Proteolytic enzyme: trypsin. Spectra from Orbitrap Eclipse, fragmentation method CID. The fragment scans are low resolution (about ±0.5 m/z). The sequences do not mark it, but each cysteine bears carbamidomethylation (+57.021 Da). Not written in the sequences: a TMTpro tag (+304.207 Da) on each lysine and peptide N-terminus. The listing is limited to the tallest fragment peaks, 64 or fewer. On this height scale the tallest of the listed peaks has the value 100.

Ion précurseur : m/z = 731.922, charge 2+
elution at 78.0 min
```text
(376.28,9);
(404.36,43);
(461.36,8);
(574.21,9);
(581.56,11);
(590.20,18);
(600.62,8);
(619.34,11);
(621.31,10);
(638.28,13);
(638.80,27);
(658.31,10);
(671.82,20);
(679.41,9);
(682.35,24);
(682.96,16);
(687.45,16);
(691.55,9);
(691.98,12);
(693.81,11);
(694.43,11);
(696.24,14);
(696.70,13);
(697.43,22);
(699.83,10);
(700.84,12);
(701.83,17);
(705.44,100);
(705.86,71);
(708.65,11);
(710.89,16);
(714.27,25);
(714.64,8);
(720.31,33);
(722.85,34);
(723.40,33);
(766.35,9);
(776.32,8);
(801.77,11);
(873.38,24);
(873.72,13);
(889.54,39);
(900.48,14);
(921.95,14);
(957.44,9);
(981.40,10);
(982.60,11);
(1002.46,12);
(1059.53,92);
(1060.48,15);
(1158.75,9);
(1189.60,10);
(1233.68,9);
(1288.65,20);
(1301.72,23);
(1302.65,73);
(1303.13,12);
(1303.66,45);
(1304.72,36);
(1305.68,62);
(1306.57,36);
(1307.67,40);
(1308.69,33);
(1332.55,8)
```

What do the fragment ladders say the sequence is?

In neutral form, the 2+ precursor at m/z 731.922 has a mass of 1461.829 Da.

y ladder, read from the C-terminal end, beginning with water plus a proton (19.018):
y(n) 574.21: +555.19 = a gap (residues unknown)
y(n) 687.45: +113.24 = L/I
y(n) 873.38: +185.93 = possibly W, or A + D, or E + G, or S + V
y(n) 1002.46: +129.08 = E
y(n) 1059.53: +57.07 = G
Intact peptide (MH+) less the final y ion: 403.31 = V with the terminal +304.21

b ladder, read from the N-terminal end, beginning with a proton (1.007):
b1 404.36: +403.35 = V with the terminal +304.21
b2 461.36: +57.00 = G
b3 590.20: +128.84 = E
b(n) 776.32: +186.12 = possibly W, or A + D, or E + G, or S + V
b(n) 889.54: +113.22 = L/I
b(n) 1189.60: +300.06 = possibly H + Y, or N + W
b(n) 1288.65: +99.05 = V
Whole peptide (MH+, less water) minus the last b ion: 156.18 = R

Result: VGE(186.12 Da)L(300.06 Da)VR, incomplete where a mass is shown. Leu and Ile weigh the same, so both are written L.

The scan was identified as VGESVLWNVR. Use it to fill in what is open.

SV weighs 186.100, for the gap of 186.12.
WN weighs 300.122, for the gap of 300.06.
Its calculated mass is 1461.826 Da, and the precursor gives 1461.829.

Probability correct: 0.99
Fragment ions: 574.21 = y4, 687.45 = y5, 873.38 = y7, 1002.46 = y8, 1059.53 = y9, 404.36 = b1, 461.36 = b2, 590.20 = b3, 776.32 = b5, 889.54 = b6, 1189.60 = b8, 1288.65 = b9, 376.28 = a1, 722.85 = p-H2O²⁺, 1060.48 = y9 iso1